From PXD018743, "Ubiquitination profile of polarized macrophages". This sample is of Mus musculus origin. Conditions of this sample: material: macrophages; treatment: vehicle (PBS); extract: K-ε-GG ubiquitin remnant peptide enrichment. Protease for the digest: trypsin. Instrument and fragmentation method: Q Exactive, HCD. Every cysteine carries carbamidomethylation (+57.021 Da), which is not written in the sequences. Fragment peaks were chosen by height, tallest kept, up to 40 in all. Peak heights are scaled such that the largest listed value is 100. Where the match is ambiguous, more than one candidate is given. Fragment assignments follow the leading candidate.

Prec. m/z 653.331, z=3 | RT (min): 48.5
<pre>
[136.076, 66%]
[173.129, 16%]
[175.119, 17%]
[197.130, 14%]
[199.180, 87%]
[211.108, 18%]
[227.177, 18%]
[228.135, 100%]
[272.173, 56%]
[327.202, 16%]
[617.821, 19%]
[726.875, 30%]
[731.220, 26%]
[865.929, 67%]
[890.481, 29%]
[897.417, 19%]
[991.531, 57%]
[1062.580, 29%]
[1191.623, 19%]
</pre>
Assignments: 175.119 [y1], 272.173 [y2], 890.481 [y7], 991.531 [y8], 1062.580 [y9], 1191.623 [y10], 865.929 [y14++], 228.135 [b2], 327.202 [b3], 211.108 [b2-NH3], 197.130 [int(VP)], 136.076 [immonium Y]
Assignment: INVYYNEATGGK[GG]YVPR, near certain, 99%
Molecular formula: C88H132N24O27; Theoretical neutral mass: 1956.9694 Da; Intensity explained: 69%; Bond coverage: 8 of 15; Source protein: Tubulin beta-4B chain (Tubb4b, P68372); Observed mass: 1956.971 Da; Order taken from the database: I1-N2, Y4-N6, G10-V14